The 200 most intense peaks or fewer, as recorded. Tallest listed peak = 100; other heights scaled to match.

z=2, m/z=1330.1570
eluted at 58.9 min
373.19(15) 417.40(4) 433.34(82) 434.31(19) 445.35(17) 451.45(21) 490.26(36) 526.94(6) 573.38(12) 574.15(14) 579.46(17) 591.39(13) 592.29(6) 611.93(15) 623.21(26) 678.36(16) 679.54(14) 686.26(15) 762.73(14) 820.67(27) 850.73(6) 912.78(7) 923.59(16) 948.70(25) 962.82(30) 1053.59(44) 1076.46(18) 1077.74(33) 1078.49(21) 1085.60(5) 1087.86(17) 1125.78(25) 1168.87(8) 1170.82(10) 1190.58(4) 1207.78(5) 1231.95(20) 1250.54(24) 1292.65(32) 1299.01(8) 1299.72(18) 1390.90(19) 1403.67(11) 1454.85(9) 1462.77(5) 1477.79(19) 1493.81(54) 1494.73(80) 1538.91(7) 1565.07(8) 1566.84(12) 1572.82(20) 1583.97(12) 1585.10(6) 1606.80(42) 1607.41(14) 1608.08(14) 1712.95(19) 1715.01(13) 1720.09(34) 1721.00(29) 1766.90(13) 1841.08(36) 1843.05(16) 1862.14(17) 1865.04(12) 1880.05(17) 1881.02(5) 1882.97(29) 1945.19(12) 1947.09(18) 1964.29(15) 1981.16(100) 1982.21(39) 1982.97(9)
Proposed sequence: [iTRAQ8plex]-QFVTC[Carbamidomethyl]ILC[Carbamidomethyl]QEEQEVTVESR
P(correct): 0.99
PTMs: an iTRAQ 8-plex tag on the N-terminus, carbamidomethylation on C5 and carbamidomethylation on C8 | Elemental formula: C105[13C]7H183N30[15N]O39S2 | Calculated monoisotopic mass: 2658.2936 Da | Explained intensity: 46% | Precursor neutral mass: 2658.299 Da
Annotation:
* 373.19 = y3-H2O+
* 433.34 = b1+
* 434.31 = b1+ M+1
* 490.26 = y4+
* 573.38 = y5-H2O+
* 591.39 = y5+
* 592.29 = y5+ M+1
* 762.73 = b4-H2O+
* 912.78 = a5+
* 923.59 = b5-NH3+
* 1053.59 = b6+
* 1076.46 = y9+
* 1299.01 = a8+
* 1454.85 = b9+
* 1493.81 = y12+
* 1566.84 = b10-NH3+
* 1583.97 = b10+
* 1585.10 = b10+ M+1
* 1606.80 = y13+
* 1712.95 = b11+
* 1720.09 = y14+
* 1721.00 = y14+ M+1
* 1841.08 = b12+
* 1880.05 = y15+
* 1881.02 = y15+ M+1
* 1981.16 = y16+
* 1982.21 = y16+ M+1

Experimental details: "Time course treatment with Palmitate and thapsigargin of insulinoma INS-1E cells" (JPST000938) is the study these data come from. Species sampled: Rattus rattus. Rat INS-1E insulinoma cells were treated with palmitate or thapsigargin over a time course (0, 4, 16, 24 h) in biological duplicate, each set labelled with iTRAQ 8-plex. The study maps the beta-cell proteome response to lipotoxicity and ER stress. Conditions of this sample: material: INS-1E insulinoma cells; strain: INS-1E. For digestion, trypsin was used. Setup: LTQ Orbitrap Velos, CID. Fragment m/z values are accurate only to about 0.5.